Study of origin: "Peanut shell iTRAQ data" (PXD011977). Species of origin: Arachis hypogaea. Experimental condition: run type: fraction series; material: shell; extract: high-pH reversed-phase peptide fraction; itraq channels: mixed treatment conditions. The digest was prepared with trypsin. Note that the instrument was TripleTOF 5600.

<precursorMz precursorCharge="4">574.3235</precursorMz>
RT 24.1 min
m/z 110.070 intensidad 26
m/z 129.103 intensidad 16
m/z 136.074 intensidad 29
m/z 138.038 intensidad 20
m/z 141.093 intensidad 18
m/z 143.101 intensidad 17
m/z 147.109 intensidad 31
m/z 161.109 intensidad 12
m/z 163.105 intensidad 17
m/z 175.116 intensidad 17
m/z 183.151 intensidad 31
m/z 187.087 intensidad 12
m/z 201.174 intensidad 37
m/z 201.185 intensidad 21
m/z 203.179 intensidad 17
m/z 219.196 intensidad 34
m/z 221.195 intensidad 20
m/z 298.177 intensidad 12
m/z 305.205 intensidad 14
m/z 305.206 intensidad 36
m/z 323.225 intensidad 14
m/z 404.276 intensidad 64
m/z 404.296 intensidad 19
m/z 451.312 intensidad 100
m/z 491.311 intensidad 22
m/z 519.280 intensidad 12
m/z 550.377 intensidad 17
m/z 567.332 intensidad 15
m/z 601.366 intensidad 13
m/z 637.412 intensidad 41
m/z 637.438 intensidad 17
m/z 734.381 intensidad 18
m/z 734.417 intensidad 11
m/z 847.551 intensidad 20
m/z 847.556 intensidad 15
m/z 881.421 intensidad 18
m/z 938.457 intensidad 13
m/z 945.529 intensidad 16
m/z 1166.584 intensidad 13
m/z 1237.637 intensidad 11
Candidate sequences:
1) (+304.21)-VSQDM(+15.99)GVEAPIPISVK(+304.21) | almost certain
Precursor mass error: -7.1 ppm; Explained intensity: 37%; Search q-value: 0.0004; Residues whose order the peaks leave open: Q3-D4, V7-E8, A9-I11, P12-I13
Explained peaks: b(1) (404.276), y(1) (451.312), b(2) (491.311), y(2) (550.377), b(3)-H2O (601.366), y(3) (637.412), b(4) (734.381), y(5) (847.556), b(5) (881.421), b(6) (938.457), b(8) (1166.584)